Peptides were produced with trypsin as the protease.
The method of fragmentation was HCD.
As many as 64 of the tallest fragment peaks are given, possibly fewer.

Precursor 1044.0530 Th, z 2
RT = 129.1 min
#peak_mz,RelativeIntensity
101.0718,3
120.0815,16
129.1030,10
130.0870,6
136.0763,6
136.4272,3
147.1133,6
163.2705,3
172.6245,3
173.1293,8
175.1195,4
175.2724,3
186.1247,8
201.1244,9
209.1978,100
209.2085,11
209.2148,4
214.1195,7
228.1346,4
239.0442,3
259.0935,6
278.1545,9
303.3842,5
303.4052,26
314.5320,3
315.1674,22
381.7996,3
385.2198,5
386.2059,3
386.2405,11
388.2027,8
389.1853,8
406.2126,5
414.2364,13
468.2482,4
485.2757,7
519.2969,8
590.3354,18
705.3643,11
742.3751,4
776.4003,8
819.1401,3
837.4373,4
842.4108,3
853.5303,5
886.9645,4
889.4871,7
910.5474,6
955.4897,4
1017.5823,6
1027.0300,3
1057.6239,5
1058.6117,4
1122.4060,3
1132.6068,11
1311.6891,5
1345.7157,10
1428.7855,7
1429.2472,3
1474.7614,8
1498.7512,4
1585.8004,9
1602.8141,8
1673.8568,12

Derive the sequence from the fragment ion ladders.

Precursor: m/z 1044.0530; charge: 2+; neutral mass: 2086.091 Da.

With water plus a proton (19.018) as the starting point, the y ladder from the C-terminus reads:
y1 147.1133: +128.0955 = K
y2 278.1545: +131.0412 = M
y3 406.2126: +128.0581 = Q
y4 519.2969: +113.0843 = L/I
y5 590.3354: +71.0385 = A
y6 705.3643: +115.0289 = D
y7 776.4003: +71.0360 = A
y8 889.4871: +113.0868 = L/I
y9 1017.5823: +128.0952 = K
y10 1132.6068: +115.0245 = D
y12 1345.7157: +213.1089 = maybe G + R, or N + V; order not shown
y13 1474.7614: +129.0457 = E
y14 1602.8141: +128.0527 = Q
y15 1673.8568: +71.0427 = A
What remains between the final y ion and the whole peptide (MH+)? 413.24 = an open gap

b ions: N-terminus first, starting mass one proton (1.007):
b2 201.1244: +200.1171 = maybe L/I + S, or T + V; order not shown
b3 315.1674: +114.0430 = N
b4 414.2364: +99.0690 = V
b5 485.2757: +71.0393 = A
b7 742.3751: +257.0994 = maybe A + W, or C(+57.02) + P, or E + Q; order not shown
b9 955.4897: +213.1146 = maybe G + R, or N + V; order not shown
b ion 1311.6891: +356.1994 = an open gap

What the steps support is [200.1171 Da]NVAQE[213.1146 Da]DKLADALQMK; they leave the rest open. I and L are not distinguished.

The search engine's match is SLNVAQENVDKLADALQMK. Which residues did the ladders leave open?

SL accounts for the 200.1171 gap (calc. 200.116).
NV accounts for the 213.1146 gap (calc. 213.111).
Its calculated mass is 2086.073 Da, and the precursor gives 2086.091.

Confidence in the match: 99%
Fragment annotation: imm(Q) = 101.0718, y1-H2O = 129.1030, y1-NH3 = 130.0870, y1 = 147.1133, a2 = 173.1293, NV-CO internal = 186.1247, b2 = 201.1244, NV internal = 214.1195, LN internal = 228.1346, y2 = 278.1545, b3 = 315.1674, a4 = 386.2405, y3-H2O = 388.2027, y3-NH3 = 389.1853, y3 = 406.2126, b4 = 414.2364, b5-NH3 = 468.2482, b5 = 485.2757, y4 = 519.2969, y5 = 590.3354, y6 = 705.3643, b7 = 742.3751, y7 = 776.4003, y15 2+ = 837.4373, y16 2+ = 886.9645, y8 = 889.4871, b9 = 955.4897, y9 = 1017.5823, y10 = 1132.6068, b12 = 1311.6891, y12 = 1345.7157, y13 = 1474.7614, y14-NH3 = 1585.8004, y14 = 1602.8141, y15 = 1673.8568